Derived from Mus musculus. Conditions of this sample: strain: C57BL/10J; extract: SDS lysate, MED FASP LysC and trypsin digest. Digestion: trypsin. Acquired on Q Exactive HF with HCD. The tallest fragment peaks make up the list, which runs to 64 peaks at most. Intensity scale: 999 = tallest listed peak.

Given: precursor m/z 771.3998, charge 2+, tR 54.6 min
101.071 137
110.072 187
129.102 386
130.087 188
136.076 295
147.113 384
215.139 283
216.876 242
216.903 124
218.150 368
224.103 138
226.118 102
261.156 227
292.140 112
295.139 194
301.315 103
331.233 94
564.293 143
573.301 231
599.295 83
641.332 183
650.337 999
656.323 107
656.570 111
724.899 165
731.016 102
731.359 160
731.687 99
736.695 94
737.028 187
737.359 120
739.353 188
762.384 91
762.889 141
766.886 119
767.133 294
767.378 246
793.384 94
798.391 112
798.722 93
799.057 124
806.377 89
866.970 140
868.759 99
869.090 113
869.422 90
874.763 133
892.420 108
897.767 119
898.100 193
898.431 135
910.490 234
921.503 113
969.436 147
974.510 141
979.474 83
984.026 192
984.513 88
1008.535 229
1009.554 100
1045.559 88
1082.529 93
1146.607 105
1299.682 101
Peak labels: 110.072 immonium H, 129.102 y1-H2O, 130.087 y1-NH3, 136.076 immonium Y, 147.113 y1, 215.139 a2, 218.150 y2, 292.140 PGH internal, 331.233 y3, 564.293 y11-H2O^2, 573.301 y11^2, 641.332 y13-H2O^2, 650.337 y13^2, 762.889 precursor-NH3^2, 921.503 y9, 1008.535 y10
Best match: EIPGHSGEIGAYIAK
Est. probability: 99%
PTMs: none | Chemical formula: C69H108N18O22 | Calculated mass: 1540.7886 Da | Error: -2.3 ppm | Share of listed intensity explained: 40% | Backbone bonds with an ion: 7 of 14 | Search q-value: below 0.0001 | Organism: Mus musculus | Observed mass: 1540.785 Da | Order not fixed by the main ion series: E1-I2, P3-G4, G7-Y12